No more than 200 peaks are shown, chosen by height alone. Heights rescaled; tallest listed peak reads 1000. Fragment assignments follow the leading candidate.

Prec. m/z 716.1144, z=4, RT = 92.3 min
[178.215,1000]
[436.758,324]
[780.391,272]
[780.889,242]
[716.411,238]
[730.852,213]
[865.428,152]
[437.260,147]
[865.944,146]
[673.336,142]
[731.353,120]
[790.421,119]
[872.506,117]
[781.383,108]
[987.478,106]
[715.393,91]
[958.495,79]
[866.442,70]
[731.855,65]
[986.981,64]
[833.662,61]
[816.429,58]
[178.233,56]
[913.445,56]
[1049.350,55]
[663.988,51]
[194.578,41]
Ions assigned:
* 872.51 = y7
* 436.76 = y7^2+
* 673.34 = y11^2+
* 730.85 = y12^2+
* 780.39 = y13^2+
* 865.43 = y15^2+
* 986.98 = y17^2+
* 790.42 = b5
* 437.26 = y7^2+ M+1
* 731.35 = y12^2+ M+1
* 731.86 = y12^2+ M+2
* 780.89 = y13^2+ M+1
* 987.48 = y17^2+ M+1
Candidates:
#1 K[+114.0429]LTWFVNEGLVDGWDDPRFPTVR | 0.90
Mods: a diglycine remnant of ubiquitin on K1
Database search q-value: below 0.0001
From protein: Bifunctional glutamate/proline--tRNA ligase (EPRS1, P07814)
Location: 437-459
Residues the ladder does not order: K1-F5, N7-E8, G9-L10, G13-D16, P17-R23

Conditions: Taxonomy: Homo sapiens. Recorded for this sample: strain: HEK293T; material: cells; genotype: mysterin wild type overexpression; extract: K-ε-GG ubiquitin remnant peptide enrichment. The digestion used trypsin. How were the spectra acquired? On Orbitrap Fusion Lumos, using HCD.